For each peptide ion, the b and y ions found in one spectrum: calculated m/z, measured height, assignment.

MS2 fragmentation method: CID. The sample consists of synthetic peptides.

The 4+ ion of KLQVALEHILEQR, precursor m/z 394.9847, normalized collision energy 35
152.092:1 y2^2+
175.119:1 y1
185.626:1 b3^2+
235.160:7 b4^2+
242.186:1 b2
270.679:33 b5^2+
273.156:1 y4^2+
303.178:2 y2
307.184:1 b8^3+
308.835:1 y7^3+
327.221:3 b6^2+
344.878:1 b9^3+
346.529:10 y8^3+
370.208:24 y9^3+
370.245:24 b3
398.227:1 y6^2+
403.231:2 y10^3+
425.587:1 b11^3+
432.220:3 y3
445.917:1 y11^3+
460.272:1 b8^2+
462.749:18 y7^2+
468.273:6 b12^3+
469.313:36 b4
483.612:1 y12^3+
516.814:2 b9^2+
519.291:100 y8^2+
540.350:7 b5
545.304:1 y4
554.809:19 y9^2+
573.356:1 b10^2+
604.343:2 y10^2+
637.877:1 b11^2+
653.434:1 b6
658.388:1 y5
668.373:1 y11^2+
782.477:1 b7
795.447:1 y6
924.490:1 y7

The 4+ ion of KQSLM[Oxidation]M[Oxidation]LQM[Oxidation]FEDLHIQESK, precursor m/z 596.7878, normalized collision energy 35
182.097:1 y3^2+
229.142:1 b4^2+
234.145:8 y2
246.127:2 y4^2+
257.161:3 b2
285.496:2 y7^3+
302.660:7 b5^2+
302.669:7 y5^2+
344.193:5 b3
363.187:2 y3
371.198:3 y6^2+
376.177:13 b6^2+
427.740:26 y7^2+
432.720:18 b7^2+
457.277:8 b4
464.887:9 y11^3+
485.254:4 y8^2+
491.246:6 y4
496.749:15 b8^2+
507.573:11 y12^3+
549.775:10 y9^2+
570.267:19 b9^2+
604.312:10 b5
604.330:10 y5
623.309:20 y10^2+
643.291:20 y15^3+
643.801:20 b10^2+
674.655:7 b16^3+
680.986:6 y16^3+
696.827:100 y11^2+
708.322:5 b11^2+
709.997:19 y17^3+
717.669:13 b17^3+
741.389:4 y6
746.680:5 b18^3+
751.348:18 b6
752.683:63 y18^3+
760.856:63 y12^2+
765.836:28 b12^2+
817.398:18 y13^2+
854.473:1 y7
864.432:9 b7
890.907:7 b14^2+
890.916:7 y14^2+
947.449:1 b15^2+
969.500:1 y8
992.490:3 b8
1011.478:1 b16^2+
1020.976:1 y16^2+
1064.492:1 y17^2+
1098.543:1 y9
1119.516:1 b18^2+
1139.526:1 b9
1245.611:1 y10

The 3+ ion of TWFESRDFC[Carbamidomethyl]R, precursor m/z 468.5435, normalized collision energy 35
168.078:1 y2^2+
175.119:1 y1
241.613:1 y3^2+
288.134:13 b2
299.126:1 y4^2+
335.150:1 y2
377.177:1 y5^2+
404.193:1 b6^2+
420.693:5 y6^2+
435.203:2 b3
482.218:1 y3
485.214:4 y7^2+
535.241:1 b8^2+
558.748:100 y8^2+
564.245:1 b4
597.245:1 y4
615.256:1 b9^2+
651.788:4 y9^2+
753.346:1 y5
807.378:1 b6
922.405:1 b7

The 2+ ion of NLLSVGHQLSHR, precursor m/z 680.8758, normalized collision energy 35
228.134:8 b2
312.178:6 y2
341.218:21 b3
361.203:1 b7^2+
389.209:3 y6^2+
399.210:20 y3
417.720:7 y7^2+
425.233:2 b8^2+
428.250:7 b4
467.254:6 y8^2+
510.770:26 y9^2+
512.294:22 y4
525.291:1 b10^2+
527.319:1 b5
567.312:72 y10^2+
584.340:4 b6
593.820:2 b11^2+
623.854:13 y11^2+
640.353:30 y5
721.399:10 b7
777.411:34 y6
834.433:100 y7
849.458:12 b8
933.501:32 y8
962.542:18 b9
1020.533:69 y9
1049.574:7 b10
1133.617:18 y10
1186.633:11 b11

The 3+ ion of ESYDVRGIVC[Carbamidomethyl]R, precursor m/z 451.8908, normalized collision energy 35
168.078:1 y2^2+
175.119:2 y1
217.613:8 y3^2+
274.155:2 y4^2+
302.665:4 y5^2+
335.150:9 y2
380.145:14 b3
380.716:79 y6^2+
404.185:2 b7^2+
430.250:58 y7^2+
434.218:100 y3
487.764:35 y8^2+
495.172:5 b4
510.261:1 b9^2+
547.302:4 y4
569.295:14 y9^2+
590.277:1 b10^2+
594.241:1 b5
604.324:11 y5
612.811:5 y10^2+
750.342:1 b6
760.425:1 y6
807.363:1 b7
920.447:1 b8

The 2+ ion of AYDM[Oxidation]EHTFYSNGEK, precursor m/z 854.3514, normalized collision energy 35
276.155:1 y2
333.177:10 y3
350.135:10 b3
432.663:1 b7^2+
447.220:12 y4
473.219:2 y8^2+
497.170:4 b4
506.197:1 b8^2+
534.252:51 y5
541.749:7 y9^2+
606.270:1 y10^2+
626.213:12 b5
631.245:1 b10^2+
679.788:70 y11^2+
688.267:2 b11^2+
697.315:64 y6
716.777:4 b12^2+
737.301:75 y12^2+
763.272:42 b6
781.299:6 b13^2+
818.833:23 y13^2+
844.384:64 y7
864.319:14 b7
945.431:100 y8
1011.388:35 b8
1082.490:89 y9
1174.451:48 b9
1211.533:28 y10
1261.483:7 b10
1358.568:4 y11
1375.526:10 b11
1432.547:7 b12
1473.595:5 y12
1561.590:25 b13

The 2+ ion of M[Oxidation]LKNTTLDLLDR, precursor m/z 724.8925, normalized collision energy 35
261.127:7 b2
290.146:4 y2
353.184:1 b6^2+
389.222:7 b3
403.230:5 y3
409.726:1 b7^2+
423.240:2 y7^2+
467.239:1 b8^2+
473.764:1 y8^2+
503.265:8 b4
516.314:60 y4
530.785:3 y9^2+
580.323:1 b10^2+
594.833:51 y10^2+
604.312:9 b5
631.341:20 y5
651.375:11 y11^2+
705.360:2 b6
744.425:16 y6
818.444:4 b7
845.473:32 y7
933.471:27 b8
946.520:44 y8
1046.555:5 b9
1060.563:100 y9
1159.639:3 b10
1188.658:18 y10
1274.666:20 b11
1301.742:2 y11

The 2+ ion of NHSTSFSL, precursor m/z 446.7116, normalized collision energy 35
132.102:15 y1
219.134:62 y2
252.109:2 b2
264.114:1 b5^2+
337.648:1 b6^2+
339.141:1 b3
366.202:11 y3
381.164:44 b7^2+
389.690:1 y7^2+
440.189:2 b4
453.234:1 y4
527.221:13 b5
554.282:1 y5
641.314:2 y6
674.289:81 b6
761.321:100 b7
778.373:1 y7

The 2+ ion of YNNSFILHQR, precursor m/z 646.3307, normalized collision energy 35
278.114:19 b2
303.178:33 y2
392.156:4 b3
407.240:10 y6^2+
440.236:62 y3
450.756:7 y7^2+
479.188:10 b4
495.246:2 b8^2+
507.778:39 y8^2+
553.320:100 y4
559.275:14 b9^2+
564.799:33 y9^2+
626.257:19 b5
666.405:81 y5
739.341:8 b6
813.473:52 y6
900.505:42 y7
989.484:38 b8
1014.548:19 y8
1117.542:19 b9
1128.591:3 y9